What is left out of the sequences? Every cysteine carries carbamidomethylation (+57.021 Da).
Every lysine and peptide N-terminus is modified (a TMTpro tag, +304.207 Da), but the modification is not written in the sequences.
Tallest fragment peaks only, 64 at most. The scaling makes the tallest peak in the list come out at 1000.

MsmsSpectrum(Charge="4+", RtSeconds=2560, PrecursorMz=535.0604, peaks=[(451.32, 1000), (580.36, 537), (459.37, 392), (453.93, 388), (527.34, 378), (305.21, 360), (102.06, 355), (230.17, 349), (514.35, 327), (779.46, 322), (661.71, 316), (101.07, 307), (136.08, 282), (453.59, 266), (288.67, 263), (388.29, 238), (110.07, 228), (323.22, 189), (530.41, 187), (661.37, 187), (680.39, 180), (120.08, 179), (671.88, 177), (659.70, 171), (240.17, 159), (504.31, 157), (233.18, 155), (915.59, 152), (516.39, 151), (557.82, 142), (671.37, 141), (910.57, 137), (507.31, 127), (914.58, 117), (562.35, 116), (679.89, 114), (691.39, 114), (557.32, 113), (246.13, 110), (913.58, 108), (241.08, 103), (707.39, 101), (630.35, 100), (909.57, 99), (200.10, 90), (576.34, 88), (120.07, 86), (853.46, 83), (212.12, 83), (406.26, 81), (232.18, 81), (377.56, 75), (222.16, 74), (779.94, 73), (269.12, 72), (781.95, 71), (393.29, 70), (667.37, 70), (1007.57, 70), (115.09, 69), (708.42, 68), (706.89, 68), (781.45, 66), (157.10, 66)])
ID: RDALVRDLDAQEK
Reliability: 0.99
Modifications: only the fixed ones | Calculated mass: 2136.2148 Da | Precursor error: -1.1 ppm | Matched intensity: 48% | Backbone bonds with an ion: 6 of 12 | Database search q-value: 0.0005 | Organism: Homo sapiens | Neutral mass: 2136.212 Da
Explained peaks:
  451.32 y1
  580.36 y2
  708.42 y3
  779.46 y4
  1007.57 y6
  781.45 y11^2
  576.34 b2
  288.67 b2^2
  377.56 b7^3
  679.89 b9^2
  453.59 b9^3
  562.35 y2-18
  691.39 y3-17
  630.35 b3-17
  557.32 b7-17^2
  671.37 b9-17^2
  706.89 b10-17^2
  101.07 immonium Q
  102.06 immonium E
  305.21 whole tag
  453.93 b9^3 M+1
  557.82 b7-17^2 M+1
  671.88 b9-17^2 M+1
  680.39 b9^2 M+1
  707.39 b10-17^2 M+1

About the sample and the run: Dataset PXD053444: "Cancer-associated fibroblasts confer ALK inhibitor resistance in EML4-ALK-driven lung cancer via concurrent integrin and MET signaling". The biological material was derived from Homo sapiens. Sample conditions: run type: fraction series; extract: whole proteome (no phospho-enrichment); tmt channels: vehicle (DMSO) or ALK inhibitor (AL1), monoculture or coculture with fibroblasts, 4 replicates each; fraction: 11. Enzymatic digestion was performed using trypsin. How were the spectra acquired? On Q Exactive, using HCD.